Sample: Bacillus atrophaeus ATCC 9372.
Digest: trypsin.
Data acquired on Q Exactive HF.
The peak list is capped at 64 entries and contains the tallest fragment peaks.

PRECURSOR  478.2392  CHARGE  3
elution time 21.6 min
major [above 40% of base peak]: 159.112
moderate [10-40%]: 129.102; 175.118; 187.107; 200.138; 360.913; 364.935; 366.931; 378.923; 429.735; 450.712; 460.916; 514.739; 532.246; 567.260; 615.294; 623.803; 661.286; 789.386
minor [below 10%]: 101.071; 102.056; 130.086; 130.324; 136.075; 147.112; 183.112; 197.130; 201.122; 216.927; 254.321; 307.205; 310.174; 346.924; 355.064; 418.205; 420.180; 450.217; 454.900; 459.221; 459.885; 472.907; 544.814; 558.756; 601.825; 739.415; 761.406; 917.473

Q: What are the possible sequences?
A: {"SVLSEQKENGADR": "99%"}

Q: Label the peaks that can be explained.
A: y1 +R (175.118), y4 +GAD (418.205), y5 +N (532.246), y6 +E (661.286), y7 +K (789.386), y8++ +Q (459.221), y10++ +SE (567.260), y11++ +L (623.803), b2 +SV (187.107), y8-H2O++ (450.217), y8-NH3++ (450.712), y9-H2O++ (514.739), y11-NH3++ (615.294), a2 (159.112), LS-H2O internal (183.112), LS internal (201.122), imm. Q (101.071), imm. E (102.056)